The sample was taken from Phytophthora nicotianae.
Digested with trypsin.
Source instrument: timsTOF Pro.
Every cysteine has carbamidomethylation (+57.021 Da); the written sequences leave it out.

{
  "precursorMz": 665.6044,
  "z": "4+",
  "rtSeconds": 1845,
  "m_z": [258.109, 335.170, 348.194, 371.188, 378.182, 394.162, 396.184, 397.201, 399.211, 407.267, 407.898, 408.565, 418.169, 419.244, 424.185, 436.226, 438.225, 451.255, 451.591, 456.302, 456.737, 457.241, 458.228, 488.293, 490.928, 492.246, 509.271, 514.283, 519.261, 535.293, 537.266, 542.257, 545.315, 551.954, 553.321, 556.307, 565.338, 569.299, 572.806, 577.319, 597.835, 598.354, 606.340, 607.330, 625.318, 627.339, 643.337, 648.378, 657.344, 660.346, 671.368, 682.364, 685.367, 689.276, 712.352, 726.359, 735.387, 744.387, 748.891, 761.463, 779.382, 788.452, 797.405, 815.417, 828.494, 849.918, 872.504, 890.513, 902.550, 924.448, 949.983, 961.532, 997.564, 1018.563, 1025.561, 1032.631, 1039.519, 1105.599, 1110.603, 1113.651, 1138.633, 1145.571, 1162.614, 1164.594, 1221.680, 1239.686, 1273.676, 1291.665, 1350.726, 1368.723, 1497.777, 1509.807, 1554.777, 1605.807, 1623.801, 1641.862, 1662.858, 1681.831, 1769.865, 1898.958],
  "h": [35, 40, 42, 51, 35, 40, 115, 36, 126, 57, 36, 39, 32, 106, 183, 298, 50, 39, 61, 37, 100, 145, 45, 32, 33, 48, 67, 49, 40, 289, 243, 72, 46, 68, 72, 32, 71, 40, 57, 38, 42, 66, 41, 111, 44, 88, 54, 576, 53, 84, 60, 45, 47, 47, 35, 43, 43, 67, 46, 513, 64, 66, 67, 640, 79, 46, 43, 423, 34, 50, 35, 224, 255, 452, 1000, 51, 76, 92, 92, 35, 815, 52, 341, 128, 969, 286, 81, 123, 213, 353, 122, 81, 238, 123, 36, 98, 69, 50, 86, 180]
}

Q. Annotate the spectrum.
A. 335.170 [y3]; 436.226 [y4]; 535.293 [y5]; 648.378 [y6]; 761.463 [y7]; 890.513 [y8]; 961.532 [y9]; 1018.563 [y10]; 1105.599 [y11]; 1162.614 [y12]; 1291.665 [y13]; 419.244 [b4]; 556.307 [b5]; 657.344 [b6]; 744.387 [b7]; 815.417 [b8]; 456.737 [b9++]; 1025.561 [b10]; 1138.633 [b11]; 1239.686 [b12]; 1368.723 [b13]; 1497.777 [b14]; 1554.777 [b15]; 849.918 [b17++]; 1769.865 [b18]; 1898.958 [b19]; 949.983 [b19++]; 872.504 [y8-H2O]; 1145.571 [y12-NH3]; 572.806 [y12-H2O++]; 726.359 [b7-H2O]; 797.405 [b8-H2O]; 399.211 [b8-H2O++]; 1221.680 [b12-H2O]; 1350.726 [b13-H2O]; 1623.801 [b16-H2O]; 1681.831 [b17-NH3]; 997.564 [a10]; 258.109 [int GAE]

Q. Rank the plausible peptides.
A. HAPIHTSAPLLTEQ[Deamidated]GSGAEILVTGMK
Est. probability: 0.95

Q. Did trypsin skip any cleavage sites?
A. Zero missed sites.

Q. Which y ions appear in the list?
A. y3, y4, y5, y6, y7, y8, y9, y10, y11, y12 and y13.